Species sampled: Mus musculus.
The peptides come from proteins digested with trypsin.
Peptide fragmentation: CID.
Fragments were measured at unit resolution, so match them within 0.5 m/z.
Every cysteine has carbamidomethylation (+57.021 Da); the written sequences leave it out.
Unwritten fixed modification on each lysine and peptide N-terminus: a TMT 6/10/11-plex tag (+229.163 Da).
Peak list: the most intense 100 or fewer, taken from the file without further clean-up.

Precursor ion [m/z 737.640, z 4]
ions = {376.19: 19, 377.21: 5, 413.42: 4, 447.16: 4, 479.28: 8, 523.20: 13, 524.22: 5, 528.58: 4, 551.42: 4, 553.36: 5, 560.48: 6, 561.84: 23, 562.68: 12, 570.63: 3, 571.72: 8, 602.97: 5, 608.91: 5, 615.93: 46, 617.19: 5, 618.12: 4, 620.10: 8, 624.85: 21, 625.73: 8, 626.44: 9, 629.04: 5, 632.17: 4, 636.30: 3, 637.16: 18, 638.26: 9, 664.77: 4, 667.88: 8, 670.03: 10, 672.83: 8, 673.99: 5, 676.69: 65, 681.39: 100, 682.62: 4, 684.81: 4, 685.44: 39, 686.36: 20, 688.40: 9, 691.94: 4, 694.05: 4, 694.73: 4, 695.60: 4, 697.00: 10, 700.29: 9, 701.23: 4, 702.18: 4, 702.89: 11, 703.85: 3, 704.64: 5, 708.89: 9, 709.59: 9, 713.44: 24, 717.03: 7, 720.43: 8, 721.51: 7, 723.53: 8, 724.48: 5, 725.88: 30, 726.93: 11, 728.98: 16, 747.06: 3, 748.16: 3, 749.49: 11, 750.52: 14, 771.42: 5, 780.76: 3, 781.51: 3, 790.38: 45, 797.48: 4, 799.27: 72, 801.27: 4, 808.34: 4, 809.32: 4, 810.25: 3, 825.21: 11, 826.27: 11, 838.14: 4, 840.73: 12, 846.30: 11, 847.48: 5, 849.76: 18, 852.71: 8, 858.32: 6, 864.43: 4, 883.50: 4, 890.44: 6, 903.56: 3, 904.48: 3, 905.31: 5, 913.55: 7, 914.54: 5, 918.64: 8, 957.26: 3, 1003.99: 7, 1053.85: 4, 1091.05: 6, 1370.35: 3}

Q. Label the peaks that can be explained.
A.
799.27 b12²⁺
676.69 y10²⁺
790.38 y12²⁺
685.44 b10²⁺
725.88 y11²⁺
713.44 p-H3PO4⁴⁺
561.84 y8²⁺
376.19 y1
849.76 b13²⁺
637.16 y3
523.20 y2
749.49 b11²⁺
846.30 y13²⁺
825.21 y5
700.29 b4-H2O or b11-H3PO4²⁺
638.26 y3 isotope
377.21 y1 isotope
524.22 y2 isotope

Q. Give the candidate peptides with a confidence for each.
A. LLDFGS[+79.9663]LSNLQVTQPTVGMNFK
How sure: strong
Other candidates: LLDFGSLS[+79.9663]NLQVTQPTVGMNFK, very weak
The fragments leave the site open.

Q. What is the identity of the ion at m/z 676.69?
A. Peak m/z 676.69 -> y10²⁺: the last 10 residues (TQPTVGMNFK), charge 2+.